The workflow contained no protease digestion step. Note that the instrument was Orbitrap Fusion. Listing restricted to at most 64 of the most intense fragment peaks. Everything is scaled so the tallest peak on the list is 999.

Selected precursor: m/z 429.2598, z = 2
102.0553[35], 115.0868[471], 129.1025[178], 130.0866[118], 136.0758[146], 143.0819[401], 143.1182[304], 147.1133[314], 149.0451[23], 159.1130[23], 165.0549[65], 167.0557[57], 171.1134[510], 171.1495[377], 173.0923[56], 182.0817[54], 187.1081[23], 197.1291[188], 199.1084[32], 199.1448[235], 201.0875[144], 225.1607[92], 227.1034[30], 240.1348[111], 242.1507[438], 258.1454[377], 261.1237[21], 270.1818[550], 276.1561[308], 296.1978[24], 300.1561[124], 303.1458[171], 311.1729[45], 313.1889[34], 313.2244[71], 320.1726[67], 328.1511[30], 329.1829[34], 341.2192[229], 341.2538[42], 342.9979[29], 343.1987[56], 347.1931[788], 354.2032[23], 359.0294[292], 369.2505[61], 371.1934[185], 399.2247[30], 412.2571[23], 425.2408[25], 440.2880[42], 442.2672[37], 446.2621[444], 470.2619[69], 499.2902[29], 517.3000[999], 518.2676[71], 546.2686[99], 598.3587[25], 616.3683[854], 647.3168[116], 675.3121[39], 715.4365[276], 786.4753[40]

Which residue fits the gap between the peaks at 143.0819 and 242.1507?
The residue matching the gap of 99.0688 is valine (V), residue mass 99.0684.

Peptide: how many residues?
9 residues long.

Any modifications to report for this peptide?
No modification to report.

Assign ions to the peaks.
517.30 = y5, 616.37 = y6, 347.19 = y3, 270.18 = internal AVV, 171.11 = internal AV, 115.09 = a2, 446.26 = y4, 242.15 = b3, 143.08 = b2, 171.15 = internal VV-CO, 258.15 = y2-H2O, 147.11 = y1, 276.16 = y2, 143.12 = internal AV-CO, 715.44 = y7, 199.14 = internal VV, 341.22 = b4, 371.19 = internal AVAE, 129.10 = y1-H2O, 201.09 = internal AE, 300.16 = internal VAE, 130.09 = y1-NH3, 313.22 = a4, 369.25 = internal VVAV, 173.09 = internal AE-CO, 786.48 = y8, 102.06 = Imm-E, 329.18 = y3-H2O, 499.29 = y5-H2O, 598.36 = y6-H2O, 412.26 = b5

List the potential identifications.
#1 AAVVAVAEK [0.99]

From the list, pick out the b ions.
b2, b3, b4 and b5.

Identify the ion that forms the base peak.
m/z: 517.3000 | Ion: y5 | Description: the last 5 residues (AVAEK), charge 1+

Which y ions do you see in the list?
y1, y2, y3, y4, y5, y6, y7 and y8.